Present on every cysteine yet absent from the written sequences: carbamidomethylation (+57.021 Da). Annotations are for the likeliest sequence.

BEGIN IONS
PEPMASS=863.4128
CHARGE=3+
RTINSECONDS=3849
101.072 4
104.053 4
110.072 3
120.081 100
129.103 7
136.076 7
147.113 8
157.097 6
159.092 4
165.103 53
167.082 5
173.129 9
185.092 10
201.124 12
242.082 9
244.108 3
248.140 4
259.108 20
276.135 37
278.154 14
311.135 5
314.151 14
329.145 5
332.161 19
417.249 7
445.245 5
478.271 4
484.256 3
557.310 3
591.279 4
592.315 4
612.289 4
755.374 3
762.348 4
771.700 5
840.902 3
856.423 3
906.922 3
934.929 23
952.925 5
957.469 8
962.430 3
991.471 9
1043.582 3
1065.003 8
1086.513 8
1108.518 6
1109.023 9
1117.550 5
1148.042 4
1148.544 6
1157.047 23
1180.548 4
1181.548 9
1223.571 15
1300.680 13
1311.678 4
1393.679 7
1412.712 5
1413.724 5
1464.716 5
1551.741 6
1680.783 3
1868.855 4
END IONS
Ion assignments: 147.113 -> y1 +K, 278.154 -> y2 +M, 478.271 -> y4 +SI, 592.315 -> y5 +N, 755.374 -> y6 +Y, 856.423 -> y7 +T, 957.469 -> y8 +T, 1086.513 -> y9 +E, 1223.571 -> y10 +H, 612.289 -> y10(2+), 1393.679 -> y12 +GI, 1464.716 -> y13 +A, 1551.741 -> y14 +S, 1680.783 -> y15 +E, 840.902 -> y15(2+), 1868.855 -> y17 +GM, 934.929 -> y17(2+), 991.471 -> y18(2+) +L, 1065.003 -> y19(2+) +F, 1108.518 -> y20(2+) +S, 1157.047 -> y21(2+) +P, 771.700 -> y21(3+), 276.135 -> b2 +FQ, 129.103 -> y1-18, 1148.042 -> y21-18(2+), 1148.544 -> y21-17(2+), 259.108 -> b2-17, 248.140 -> a2, 157.097 -> internal PS-28, 167.082 -> internal PS-18, 173.129 -> internal SI-28, 185.092 -> internal PS, 201.124 -> internal SI, 314.151 -> internal PSF-18, 332.161 -> internal PSF, 445.245 -> internal PSFL, 101.072 -> immonium Q, 104.053 -> immonium M, 110.072 -> immonium H, 120.081 -> immonium F, 136.076 -> immonium Y, 1109.023 -> y20(2+) M+1
Call: FQPSFLGMESAGIHETTYNSIMK, probability 0.99
Calculated mass: 2587.2087 Da | Error: +3.0 ppm | Explained intensity: 74% | From protein: Actin, cytoplasmic-like (LOC116305986, A0A6P8IXP3) | Location: 263-285 | Measured neutral mass: 2587.217 Da

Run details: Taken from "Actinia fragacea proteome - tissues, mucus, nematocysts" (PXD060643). The sample under study is from Actinia fragacea. Sample conditions: extract: SDT buffer protein extract, trypsin digest. Proteolysis was carried out with trypsin. The instrument in this experiment was Q Exactive HF; ions were fragmented by HCD.